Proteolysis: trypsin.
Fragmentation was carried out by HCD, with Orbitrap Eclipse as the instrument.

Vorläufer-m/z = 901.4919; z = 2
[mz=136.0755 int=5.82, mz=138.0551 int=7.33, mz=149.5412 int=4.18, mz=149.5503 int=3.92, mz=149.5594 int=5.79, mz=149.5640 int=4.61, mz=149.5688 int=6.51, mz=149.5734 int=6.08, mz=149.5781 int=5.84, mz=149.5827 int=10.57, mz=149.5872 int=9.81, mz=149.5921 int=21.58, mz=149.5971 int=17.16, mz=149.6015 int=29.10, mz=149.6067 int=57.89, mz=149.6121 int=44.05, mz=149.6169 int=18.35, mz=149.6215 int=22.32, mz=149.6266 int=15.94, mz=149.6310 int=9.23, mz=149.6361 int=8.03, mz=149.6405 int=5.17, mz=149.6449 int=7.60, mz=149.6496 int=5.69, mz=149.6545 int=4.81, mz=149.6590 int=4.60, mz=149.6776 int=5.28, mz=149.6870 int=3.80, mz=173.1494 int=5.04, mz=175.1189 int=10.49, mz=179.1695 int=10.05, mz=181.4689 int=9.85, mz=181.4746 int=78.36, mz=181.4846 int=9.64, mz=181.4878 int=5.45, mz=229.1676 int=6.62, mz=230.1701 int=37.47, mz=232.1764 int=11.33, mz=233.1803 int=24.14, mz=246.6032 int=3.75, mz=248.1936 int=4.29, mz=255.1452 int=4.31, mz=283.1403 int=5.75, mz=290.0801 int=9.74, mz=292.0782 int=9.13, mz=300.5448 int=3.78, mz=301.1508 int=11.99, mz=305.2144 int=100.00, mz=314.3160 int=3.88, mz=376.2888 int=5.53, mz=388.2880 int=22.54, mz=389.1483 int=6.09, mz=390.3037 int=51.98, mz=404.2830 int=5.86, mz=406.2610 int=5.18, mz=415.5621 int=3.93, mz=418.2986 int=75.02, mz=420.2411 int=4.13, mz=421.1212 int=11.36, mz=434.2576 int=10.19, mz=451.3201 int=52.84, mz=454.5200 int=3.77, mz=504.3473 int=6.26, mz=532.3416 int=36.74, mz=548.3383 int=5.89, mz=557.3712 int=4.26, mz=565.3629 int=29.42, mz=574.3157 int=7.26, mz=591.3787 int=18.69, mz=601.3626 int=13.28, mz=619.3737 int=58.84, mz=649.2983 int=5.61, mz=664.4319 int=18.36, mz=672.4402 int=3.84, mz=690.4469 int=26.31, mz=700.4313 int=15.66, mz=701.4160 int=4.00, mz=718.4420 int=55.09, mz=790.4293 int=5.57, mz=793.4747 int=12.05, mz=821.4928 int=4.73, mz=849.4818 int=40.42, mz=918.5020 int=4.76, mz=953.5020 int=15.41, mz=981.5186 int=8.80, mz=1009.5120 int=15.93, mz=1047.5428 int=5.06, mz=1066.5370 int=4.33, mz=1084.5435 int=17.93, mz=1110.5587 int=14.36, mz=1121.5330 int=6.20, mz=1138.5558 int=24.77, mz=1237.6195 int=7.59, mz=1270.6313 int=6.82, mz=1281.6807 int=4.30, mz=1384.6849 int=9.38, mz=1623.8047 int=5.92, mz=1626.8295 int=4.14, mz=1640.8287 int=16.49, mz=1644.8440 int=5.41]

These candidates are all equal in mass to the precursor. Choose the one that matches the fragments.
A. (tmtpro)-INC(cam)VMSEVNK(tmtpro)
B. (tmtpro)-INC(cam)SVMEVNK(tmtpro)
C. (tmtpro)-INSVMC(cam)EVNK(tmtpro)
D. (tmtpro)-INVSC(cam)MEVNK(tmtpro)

C, which is (tmtpro)-INSVMC(cam)EVNK(tmtpro). Ion types: b and y; matched: 11 for A, 11 for B, 15 for C and 13 for D.

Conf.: near certain
Peak annotations: 283.1403: internal-NSV-H2O | 301.1508: internal-NSV | 305.2144: tag ion | 389.1483: internal-C(cam)EV | 390.3037: a1 | 418.2986: b1 | 421.1212: internal-MC(cam)E | 451.3201: y1 | 504.3473: a2 | 532.3416: b2 | 548.3383: y2-NH3 | 565.3629: y2 | 591.3787: a3 | 601.3626: b3-H2O | 619.3737: b3 | 664.4319: y3 | 690.4469: a4 | 700.4313: b4-H2O | 701.4160: b4-NH3 | 718.4420: b4 | 793.4747: y4 | 821.4928: a5 | 849.4818: b5 | 953.5020: y5 | 981.5186: a6 | 1009.5120: b6 | 1066.5370: y6-H2O | 1084.5435: y6 | 1110.5587: a7 | 1121.5330: b7-NH3 | 1138.5558: b7 | 1237.6195: b8 | 1384.6849: y9